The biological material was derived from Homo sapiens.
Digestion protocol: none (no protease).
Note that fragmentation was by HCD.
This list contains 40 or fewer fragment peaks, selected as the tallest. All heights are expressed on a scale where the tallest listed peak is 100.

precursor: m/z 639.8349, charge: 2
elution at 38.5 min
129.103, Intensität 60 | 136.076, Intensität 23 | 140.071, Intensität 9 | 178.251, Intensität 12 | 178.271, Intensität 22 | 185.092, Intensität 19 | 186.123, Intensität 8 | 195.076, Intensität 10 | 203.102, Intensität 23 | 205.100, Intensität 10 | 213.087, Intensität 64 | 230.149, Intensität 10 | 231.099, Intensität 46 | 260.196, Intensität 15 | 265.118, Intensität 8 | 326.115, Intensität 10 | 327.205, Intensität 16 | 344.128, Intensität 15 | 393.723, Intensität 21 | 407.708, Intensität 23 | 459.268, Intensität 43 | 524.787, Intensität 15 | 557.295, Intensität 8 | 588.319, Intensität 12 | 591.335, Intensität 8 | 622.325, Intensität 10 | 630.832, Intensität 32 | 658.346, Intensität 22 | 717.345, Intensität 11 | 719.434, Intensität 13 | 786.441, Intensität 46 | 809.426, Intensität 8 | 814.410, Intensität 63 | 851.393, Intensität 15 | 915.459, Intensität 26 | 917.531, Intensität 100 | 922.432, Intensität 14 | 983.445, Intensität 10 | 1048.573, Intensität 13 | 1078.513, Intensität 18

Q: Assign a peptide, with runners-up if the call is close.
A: ETMPTKETTKL
Confidence in the match: 0.99

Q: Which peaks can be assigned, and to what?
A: 203.10 is a2, 213.09 is b2-H2O, 230.15 is internal TK, 231.10 is b2, 260.20 is y2, 327.21 is internal PTK, 344.13 is b3-H2O, 459.27 is y8 2+, 524.79 is y9 2+, 557.30 is internal PTKET, 591.34 is y5, 630.83 is precursor-H2O 2+, 719.43 is y6, 917.53 is y8, 1048.57 is y9

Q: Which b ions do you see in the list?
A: b2.

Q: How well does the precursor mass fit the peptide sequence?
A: The mass error is +1.2 ppm, as the calculated m/z is 639.8341.

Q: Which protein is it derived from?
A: Mitotic checkpoint serine/threonine-protein kinase BUB1 beta (BUB1B, O60566), residues 470 to 480.

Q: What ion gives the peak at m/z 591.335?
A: m/z 591.335 is assigned as y5, that is, the last 5 residues (ETTKL), charge 1+.